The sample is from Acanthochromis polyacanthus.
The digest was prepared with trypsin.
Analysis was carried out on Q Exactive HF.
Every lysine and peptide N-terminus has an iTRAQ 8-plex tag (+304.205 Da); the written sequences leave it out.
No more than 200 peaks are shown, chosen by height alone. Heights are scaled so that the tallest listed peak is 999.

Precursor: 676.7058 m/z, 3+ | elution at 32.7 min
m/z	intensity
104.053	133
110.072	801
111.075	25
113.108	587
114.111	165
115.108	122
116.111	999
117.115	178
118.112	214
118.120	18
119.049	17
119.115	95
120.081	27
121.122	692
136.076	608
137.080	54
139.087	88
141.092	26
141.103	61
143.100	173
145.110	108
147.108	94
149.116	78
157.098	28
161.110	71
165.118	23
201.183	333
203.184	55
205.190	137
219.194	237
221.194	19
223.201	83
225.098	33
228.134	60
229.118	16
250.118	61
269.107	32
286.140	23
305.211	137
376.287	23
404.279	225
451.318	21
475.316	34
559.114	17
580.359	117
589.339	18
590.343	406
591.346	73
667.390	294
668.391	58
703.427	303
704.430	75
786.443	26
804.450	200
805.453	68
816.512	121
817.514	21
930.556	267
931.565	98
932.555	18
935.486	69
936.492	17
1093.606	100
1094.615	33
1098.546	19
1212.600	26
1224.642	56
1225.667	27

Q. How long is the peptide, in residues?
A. Residues: 12.

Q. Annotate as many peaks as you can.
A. 580.359 (y2 +KE), 667.390 (y3 +S), 804.450 (y4 +H), 935.486 (y5 +M), 1098.546 (y6 +Y), 1212.600 (y7 +N), 404.279 (b1 +V), 475.316 (b2 +A), 590.343 (b3 +D), 703.427 (b4 +L), 816.512 (b5 +L), 930.556 (b6 +N), 1093.606 (b7 +Y), 1224.642 (b8 +M), 786.443 (y4-H2O), 376.287 (a1), 225.098 (internal HS), 228.134 (internal LN), 229.118 (internal DL), 269.107 (internal MH), 104.053 (M immonium), 110.072 (H immonium), 136.076 (Y immonium), 305.211 (intact tag), 113.108 (reporter ion), 114.111 (reporter ion), 115.108 (reporter ion), 116.111 (reporter ion), 117.115 (reporter ion), 118.112 (reporter ion), 118.120 (reporter ion), 119.115 (reporter ion), 121.122 (reporter ion), 111.075 (H immonium isotope), 137.080 (Y immonium isotope), 591.346 (b3 isotope), 668.391 (y3 isotope), 704.430 (b4 isotope), 805.453 (y4 isotope), 817.514 (b5 isotope), 931.565 (b6 isotope), 936.492 (y5 isotope), 1094.615 (b7 isotope)

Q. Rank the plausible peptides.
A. VADLLNYMHSKE
Probability correct: 99%